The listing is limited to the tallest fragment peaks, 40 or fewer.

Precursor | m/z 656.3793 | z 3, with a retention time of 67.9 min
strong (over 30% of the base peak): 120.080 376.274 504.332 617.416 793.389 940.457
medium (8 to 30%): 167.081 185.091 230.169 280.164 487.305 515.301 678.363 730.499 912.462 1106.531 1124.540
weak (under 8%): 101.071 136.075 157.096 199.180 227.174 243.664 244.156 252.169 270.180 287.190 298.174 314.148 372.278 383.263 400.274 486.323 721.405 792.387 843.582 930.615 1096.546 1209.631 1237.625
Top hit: (tmt)-GIDYDFPSLILQK(tmt)
How sure: confident
Modified residues: a TMT 6/10/11-plex tag on the N-terminus and a TMT 6/10/11-plex tag on K13
Molecular formula: C87[13C]8H149N17[15N]2O25
Precursor mass error: -1.0 ppm
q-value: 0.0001
Protein: MKI67 FHA domain-interacting nucleolar phosphoprotein (NIFK, Q9BYG3)
Neutral mass: 1966.116 Da
Stretches of unproven order: none
Annotation:
  101.071 imm Q
  120.080 imm F
  136.075 imm Y
  157.096 internal-PS-CO
  167.081 internal-PS-H2O
  185.091 internal-PS
  199.180 internal-LI-CO
  227.174 internal-LI
  230.169 intact tag
  244.156 y2-NH3++
  280.164 internal-PSL-H2O
  287.190 b1
  298.174 internal-PSL
  372.278 a2
  376.274 y1
  400.274 b2
  486.323 y2-H2O
  487.305 a3
  504.332 y2
  515.301 b3
  617.416 y3
  678.363 b4
  730.499 y4
  793.389 b5
  843.582 y5
  912.462 a6
  930.615 y6
  940.457 b6
  1096.546 a8
  1106.531 b8-H2O
  1124.540 b8
  1209.631 a9
  1237.625 b9

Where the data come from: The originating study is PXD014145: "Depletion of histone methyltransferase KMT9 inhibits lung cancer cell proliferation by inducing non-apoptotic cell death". Taxonomy: Homo sapiens. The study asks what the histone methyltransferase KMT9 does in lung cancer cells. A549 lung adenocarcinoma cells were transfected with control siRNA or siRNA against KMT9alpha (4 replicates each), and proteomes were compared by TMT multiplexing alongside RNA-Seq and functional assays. Recorded for this sample: strain: A549; material: cells; time: 3 days after transfection; medium: DMEM with 10% fetal calf serum; mixed conditions: siControl and siKMT9alpha knock-down, 4 replicates each. The proteins underwent trypsin digestion. Acquired on Q Exactive with HCD.